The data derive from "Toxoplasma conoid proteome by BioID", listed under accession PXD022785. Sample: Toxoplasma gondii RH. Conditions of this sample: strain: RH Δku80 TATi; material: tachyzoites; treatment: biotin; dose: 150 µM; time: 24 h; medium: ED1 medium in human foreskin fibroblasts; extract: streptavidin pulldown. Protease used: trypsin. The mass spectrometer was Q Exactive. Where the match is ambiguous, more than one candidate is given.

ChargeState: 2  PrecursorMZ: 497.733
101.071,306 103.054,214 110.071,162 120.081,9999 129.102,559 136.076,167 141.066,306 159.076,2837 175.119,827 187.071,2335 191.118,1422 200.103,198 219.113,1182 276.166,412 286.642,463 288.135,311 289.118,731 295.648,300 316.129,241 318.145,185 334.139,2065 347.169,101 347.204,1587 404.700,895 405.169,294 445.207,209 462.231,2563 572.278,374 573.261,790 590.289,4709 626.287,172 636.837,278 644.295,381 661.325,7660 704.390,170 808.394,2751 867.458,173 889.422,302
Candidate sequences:
#1 DAFAQDATR | secure
Modifications: none | Molecular formula: C41H63N13O16 | Explained intensity: 92% | Backbone bonds with an ion: 7 of 8 | Protein: Uncharacterized protein (BN1205_062000, A0A125YYX2) | Position in protein: 207-215 | Measured neutral mass: 993.451 Da
Peak annotations: 175.119 (y1); 276.166 (y2); 347.204 (y3); 462.231 (y4); 590.289 (y5); 295.648 (y5^2); 661.325 (y6); 808.394 (y7); 404.700 (y7^2); 187.071 (b2); 334.139 (b3); 445.207 (y4-NH3); 572.278 (y5-H2O); 573.261 (y5-NH3); 286.642 (y5-H2O^2); 644.295 (y6-NH3); 316.129 (b3-H2O); 159.076 (a2); 191.118 (internal AF-CO); 200.103 (internal AQ); 219.113 (internal AF); 347.169 (internal FAQ); 101.071 (immonium Q); 120.081 (immonium F)